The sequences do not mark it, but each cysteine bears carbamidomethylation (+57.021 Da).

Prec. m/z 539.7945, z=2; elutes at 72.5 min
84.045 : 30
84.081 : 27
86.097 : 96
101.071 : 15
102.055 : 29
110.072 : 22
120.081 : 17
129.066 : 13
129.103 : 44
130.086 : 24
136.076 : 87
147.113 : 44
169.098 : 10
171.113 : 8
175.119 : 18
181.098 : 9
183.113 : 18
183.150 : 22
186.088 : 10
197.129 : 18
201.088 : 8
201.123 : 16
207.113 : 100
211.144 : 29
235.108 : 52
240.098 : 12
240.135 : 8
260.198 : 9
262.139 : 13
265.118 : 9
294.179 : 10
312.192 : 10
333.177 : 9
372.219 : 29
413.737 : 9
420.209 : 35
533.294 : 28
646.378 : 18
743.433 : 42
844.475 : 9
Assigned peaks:
- y1 +K, 147.11
- y2 +D, 262.14
- y3 +A, 333.18
- y4 +S, 420.21
- y5 +I, 533.29
- y6 +L, 646.38
- y7 +P, 743.43
- y7^2, 372.22
- y8 +T, 844.48
- b2 +AY, 235.11
- y1-18, 129.10
- y1-17, 130.09
- y8-18^2, 413.74
- a2, 207.11
- int IS-18, 183.11
- int PL-28, 183.15
- int IS, 201.12
- int PL, 211.14
- int YT, 265.12
- int TPL-18, 294.18
- int TPL, 312.19
- Imm-K-17, 84.08
- Imm-L/I, 86.10
- Imm-Y, 136.08
Top candidate: AYTPLISADK
Confidence in the match: 0.99
Mods: none
Molecular formula: C49H79N11O16
Mass error: +3.5 ppm
Bonds covered: 8 of 9
Protein match: Tubulin alpha chain (tba-1, H2L2E8)
Protein's organism: Caenorhabditis elegans

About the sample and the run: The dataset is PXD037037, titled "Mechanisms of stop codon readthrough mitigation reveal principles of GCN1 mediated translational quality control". Species listed for the study: Caenorhabditis elegans and Homo sapiens. Protein digestion was performed with trypsin. Mass spectrometer Q Exactive HF, fragmentation HCD.